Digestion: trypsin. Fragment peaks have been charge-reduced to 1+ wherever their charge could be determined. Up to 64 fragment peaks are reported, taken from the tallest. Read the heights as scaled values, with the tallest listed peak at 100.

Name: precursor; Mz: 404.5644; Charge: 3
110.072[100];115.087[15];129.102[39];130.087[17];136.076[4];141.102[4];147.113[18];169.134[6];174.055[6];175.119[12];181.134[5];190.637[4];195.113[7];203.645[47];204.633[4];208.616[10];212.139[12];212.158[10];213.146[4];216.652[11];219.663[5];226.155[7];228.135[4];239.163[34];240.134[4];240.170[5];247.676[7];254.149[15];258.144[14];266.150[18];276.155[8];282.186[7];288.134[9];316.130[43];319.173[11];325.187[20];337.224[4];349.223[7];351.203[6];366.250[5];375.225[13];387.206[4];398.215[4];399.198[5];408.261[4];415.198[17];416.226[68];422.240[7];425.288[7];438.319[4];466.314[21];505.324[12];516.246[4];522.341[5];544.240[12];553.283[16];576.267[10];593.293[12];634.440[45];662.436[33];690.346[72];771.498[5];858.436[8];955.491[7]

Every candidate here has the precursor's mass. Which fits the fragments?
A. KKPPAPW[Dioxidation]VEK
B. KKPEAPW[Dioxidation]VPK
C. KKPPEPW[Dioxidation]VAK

Candidate A: KKPPAPW[Dioxidation]VEK. For the b and y ions, the match counts are 10 for A, 4 for B and 5 for C.

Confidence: 0.90
Labelled peaks: [(129.10, "b2^2+"), (130.09, "y1-17"), (147.11, "y1"), (226.16, "b4^2+"), (240.17, "b2-17"), (258.14, "y2-18"), (266.15, "int. PPA"), (276.16, "y2"), (337.22, "b3-17"), (375.23, "y3"), (415.20, "int. PW[Dioxidation]V"), (522.34, "b5"), (544.24, "int. PW[Dioxidation]VE"), (576.27, "y4-17"), (593.29, "y4"), (690.35, "y5"), (858.44, "y7"), (955.49, "y8")]